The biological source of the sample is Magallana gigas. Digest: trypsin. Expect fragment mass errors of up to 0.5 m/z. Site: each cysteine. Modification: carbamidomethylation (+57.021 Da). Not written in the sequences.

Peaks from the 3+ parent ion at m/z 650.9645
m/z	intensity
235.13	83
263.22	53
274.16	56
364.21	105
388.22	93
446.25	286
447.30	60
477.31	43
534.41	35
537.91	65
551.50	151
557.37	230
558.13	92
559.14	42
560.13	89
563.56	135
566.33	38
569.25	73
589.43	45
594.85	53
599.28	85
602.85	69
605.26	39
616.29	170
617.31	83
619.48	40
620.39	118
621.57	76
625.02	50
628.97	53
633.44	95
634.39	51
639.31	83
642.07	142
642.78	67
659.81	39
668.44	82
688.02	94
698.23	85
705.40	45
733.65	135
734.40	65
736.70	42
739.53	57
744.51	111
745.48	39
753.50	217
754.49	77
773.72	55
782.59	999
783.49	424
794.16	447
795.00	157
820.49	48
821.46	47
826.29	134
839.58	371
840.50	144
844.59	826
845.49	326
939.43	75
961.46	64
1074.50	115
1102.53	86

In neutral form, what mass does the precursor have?
A neutral mass of 1949.872 Da follows from (m/z − 1.00728) × 3.

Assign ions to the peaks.
446.25 is y4, 616.29 is y6, 820.49 is y8, 589.43 is y11^2, 705.40 is y13^2, 782.59 is y15^2, 839.58 is y16^2, 560.13 is y16^3, 274.16 is b3, 388.22 is b4, 566.33 is b11^2, 594.85 is b12^2, 668.44 is b13^2, 753.50 is b15^2, 599.28 is y6-NH3, 557.37 is b11-H2O^2, 688.02 is b14-H2O^2, 744.51 is b15-H2O^2, 447.30 is y4+i, 617.31 is y6+i

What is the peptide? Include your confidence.
SGENPGTMHGYGFGLPSSR - 99%

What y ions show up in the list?
y4, y6, y8, y11, y13, y15 and y16.

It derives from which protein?
Protein-serine/threonine kinase (CGI_10025674, K1RCK5), residues 359 to 377.

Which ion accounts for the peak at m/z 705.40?
m/z 705.40 corresponds to y13^2, i.e. the last 13 residues (TMHGYGFGLPSSR), charge 2+.

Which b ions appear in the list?
b3, b4, b11, b12, b13 and b15.